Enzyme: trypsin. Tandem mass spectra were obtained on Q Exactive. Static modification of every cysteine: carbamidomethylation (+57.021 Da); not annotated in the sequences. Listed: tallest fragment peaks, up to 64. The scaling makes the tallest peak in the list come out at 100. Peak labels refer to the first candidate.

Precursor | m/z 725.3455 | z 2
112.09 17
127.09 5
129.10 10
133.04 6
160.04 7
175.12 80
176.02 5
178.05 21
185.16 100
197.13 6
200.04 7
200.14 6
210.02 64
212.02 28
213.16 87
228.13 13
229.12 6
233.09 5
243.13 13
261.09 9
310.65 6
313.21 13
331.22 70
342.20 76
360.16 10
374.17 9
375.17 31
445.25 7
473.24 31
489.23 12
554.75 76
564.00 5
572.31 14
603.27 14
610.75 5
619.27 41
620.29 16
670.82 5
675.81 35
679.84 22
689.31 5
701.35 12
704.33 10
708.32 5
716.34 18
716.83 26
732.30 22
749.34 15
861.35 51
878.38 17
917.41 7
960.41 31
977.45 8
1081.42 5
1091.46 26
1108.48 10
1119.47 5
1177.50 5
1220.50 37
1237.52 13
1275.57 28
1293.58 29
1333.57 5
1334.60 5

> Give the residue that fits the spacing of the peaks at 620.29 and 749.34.
Peak-to-peak difference 129.05; matches glutamate (E), residue mass 129.04.

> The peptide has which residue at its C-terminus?
Arginine, symbol R.

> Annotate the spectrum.
185.16 a2, 213.16 b2, 175.12 y1, 342.20 b3, 554.75 y8^2+, 331.22 y2, 861.35 y6-NH3, 619.27 y9^2+, 1220.50 y9-NH3, 675.81 y10^2+, 375.17 y5^2+, 960.41 y7-NH3, 473.24 b4, 1275.57 b10, 716.83 parent-NH3^2+, 1091.46 y8-NH3, 732.30 y5-NH3, 716.34 parent-H2O^2+, 112.09 immonium R-NH3, 878.38 y6, 620.29 y4, 749.34 y5, 603.27 y4-NH3, 572.31 b5, 243.13 int(LE), 1237.52 y9, 313.21 y2-H2O, 489.23 y7^2+, 701.35 b6, 360.16 int(EMV), 1108.48 y8, 374.17 int(LEM), 261.09 int(EM), 977.45 y7, 445.25 a4, 229.12 int(VE), 133.04 immonium C(cam), 233.09 int(EM-CO), 610.75 y9-NH3^2+, 1119.47 b9

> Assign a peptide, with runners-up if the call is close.
VLEMVEECERR (almost certain, 99%)

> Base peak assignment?
m/z 185.16 = a2; the first 2 residues (VL), charge 1+, minus CO.

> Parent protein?
Tuftelin-interacting protein 11 (TFIP11, Q9UBB9, Homo sapiens), residues 376 to 386.

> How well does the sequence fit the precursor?
The calculated m/z is 725.3449, so the error is +0.9 ppm.